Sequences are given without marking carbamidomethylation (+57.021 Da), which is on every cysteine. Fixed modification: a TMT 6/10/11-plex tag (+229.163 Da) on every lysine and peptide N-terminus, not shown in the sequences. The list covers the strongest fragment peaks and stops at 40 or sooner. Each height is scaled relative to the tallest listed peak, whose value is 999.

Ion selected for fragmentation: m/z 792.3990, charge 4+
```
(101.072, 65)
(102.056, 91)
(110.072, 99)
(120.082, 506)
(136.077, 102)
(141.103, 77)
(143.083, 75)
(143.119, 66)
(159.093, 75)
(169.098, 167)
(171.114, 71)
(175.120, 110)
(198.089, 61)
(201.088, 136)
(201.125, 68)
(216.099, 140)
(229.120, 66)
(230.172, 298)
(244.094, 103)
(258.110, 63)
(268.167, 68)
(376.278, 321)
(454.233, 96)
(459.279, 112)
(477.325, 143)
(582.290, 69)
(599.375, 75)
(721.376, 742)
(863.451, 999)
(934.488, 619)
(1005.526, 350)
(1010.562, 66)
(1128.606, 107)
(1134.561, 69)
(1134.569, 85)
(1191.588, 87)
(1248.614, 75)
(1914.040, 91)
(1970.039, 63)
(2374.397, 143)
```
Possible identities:
#1 GTAFDAAAAEGGSAAVETLPAVADAGVSQFVS: very likely, 90%
Chemical formula: C135[13C]4H217N34[15N]O49
Monoisotopic mass: 3165.5669 Da
Mass error: +0.0 ppm
Explained intensity: 77%
Cleavages seen: 8 of 31
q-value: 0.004
From protein: Electron transfer flavoprotein subunit alpha (fixB, Q0KDF9)
Protein positions: 149-180
Protein's organism: Cupriavidus necator
Specificity: one end was not made by the enzyme
Peak labels: b3 +GTA = 459.279, b5 +FD = 721.376, b7 +AA = 863.451, b8 +A = 934.488, b9 +A = 1005.526, b10 +E = 1134.561, b11 +G = 1191.588, b12 +G = 1248.614, int. PA-CO = 141.103, int. AA = 143.083, int. AV-CO = 143.119, int. PA = 169.098, int. AV = 171.114, int. SQ-H2O = 198.089, int. AE = 201.088, int. VE-CO = 201.125, int. SQ = 216.099, int. VE = 229.120, int. EGG = 244.094, int. DAA = 258.110, int. PAV = 268.167, int. PAVAD = 454.233, imm. Q = 101.072, imm. E = 102.056, imm. F = 120.082, tag ion = 230.172

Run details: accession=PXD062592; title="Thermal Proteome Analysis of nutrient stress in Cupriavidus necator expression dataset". Material from Cupriavidus necator H16 was analysed. Sample conditions: strain: H16; material: cells. Cleavage enzyme: trypsin. MS instrument: Q Exactive. Where isotope peaks gave a fragment's charge, it was converted to its singly charged m/z.